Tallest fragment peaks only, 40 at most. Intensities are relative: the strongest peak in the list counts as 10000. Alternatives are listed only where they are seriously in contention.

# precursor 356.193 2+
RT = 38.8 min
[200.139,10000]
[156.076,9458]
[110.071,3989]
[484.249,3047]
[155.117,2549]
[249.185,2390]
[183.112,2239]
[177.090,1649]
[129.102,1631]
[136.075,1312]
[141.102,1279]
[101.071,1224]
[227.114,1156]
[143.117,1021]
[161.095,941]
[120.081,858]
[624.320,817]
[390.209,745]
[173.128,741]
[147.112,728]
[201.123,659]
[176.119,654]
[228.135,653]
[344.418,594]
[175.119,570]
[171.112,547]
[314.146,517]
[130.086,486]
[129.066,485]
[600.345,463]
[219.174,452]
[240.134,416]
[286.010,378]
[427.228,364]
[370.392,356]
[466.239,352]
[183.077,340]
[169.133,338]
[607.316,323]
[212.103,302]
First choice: NIGISAH (confidence 98%)
Formula: C30H50N10O10
Calculated mass: 710.3711 Da
Bonds covered: 5 of 6
Measured neutral mass: 710.371 Da
Fragment ions: 110.071 -> H immonium, 143.117 -> internal-IG-CO, 156.076 -> y1, 171.112 -> internal-IG, 173.128 -> internal-IS-CO, 183.112 -> internal-IS-H2O, 200.139 -> a2, 201.123 -> internal-IS, 227.114 -> y2, 228.135 -> b2, 314.146 -> y3, 427.228 -> y4, 466.239 -> y5-H2O, 484.249 -> y5

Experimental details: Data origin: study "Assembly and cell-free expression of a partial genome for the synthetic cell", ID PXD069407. Experimental condition: material: cell-free expression reaction (PURE system); time: 16 h at 37 °C; extract: tryptic digest. Proteolytic enzyme: trypsin. The spectra were recorded on Q Exactive.